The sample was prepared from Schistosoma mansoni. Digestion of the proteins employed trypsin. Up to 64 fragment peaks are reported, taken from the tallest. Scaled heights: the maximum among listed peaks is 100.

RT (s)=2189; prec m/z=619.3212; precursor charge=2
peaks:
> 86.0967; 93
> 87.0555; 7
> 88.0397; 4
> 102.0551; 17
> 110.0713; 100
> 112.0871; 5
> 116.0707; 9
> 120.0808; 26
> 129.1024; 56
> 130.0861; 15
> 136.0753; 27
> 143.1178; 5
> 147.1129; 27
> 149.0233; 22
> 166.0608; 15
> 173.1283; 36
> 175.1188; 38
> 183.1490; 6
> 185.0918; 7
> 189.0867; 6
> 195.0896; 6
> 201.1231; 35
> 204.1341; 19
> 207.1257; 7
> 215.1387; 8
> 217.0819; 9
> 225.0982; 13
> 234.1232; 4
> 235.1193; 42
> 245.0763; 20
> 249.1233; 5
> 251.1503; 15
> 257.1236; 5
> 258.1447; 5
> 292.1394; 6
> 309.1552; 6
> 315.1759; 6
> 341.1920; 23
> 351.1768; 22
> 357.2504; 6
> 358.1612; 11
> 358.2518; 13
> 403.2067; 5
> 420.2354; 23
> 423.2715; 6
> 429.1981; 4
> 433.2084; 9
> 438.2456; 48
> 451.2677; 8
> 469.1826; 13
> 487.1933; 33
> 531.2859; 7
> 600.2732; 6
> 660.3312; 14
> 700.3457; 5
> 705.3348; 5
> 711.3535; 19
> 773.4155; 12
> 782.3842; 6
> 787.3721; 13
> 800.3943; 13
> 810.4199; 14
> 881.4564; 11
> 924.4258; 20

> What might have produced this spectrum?
1. SLIHSFDPHGK, secure

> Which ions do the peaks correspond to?
86.0967 imm(L/I), 88.0397 imm(D), 110.0713 imm(H), 120.0808 imm(F), 129.1024 y1-H2O, 130.0861 y1-NH3, 147.1129 y1, 173.1283 a2, 195.0896 int HG, 201.1231 b2, 204.1341 y2, 207.1257 int PH-CO, 225.0982 int HS, 235.1193 int PH, 251.1503 int IH, 292.1394 int PHG, 341.1920 y3, 420.2354 y4-H2O, 423.2715 a4, 438.2456 y4, 451.2677 b4, 487.1933 int HSFD, 700.3457 y6, 782.3842 b7-H2O, 787.3721 y7, 800.3943 b7, 924.4258 y8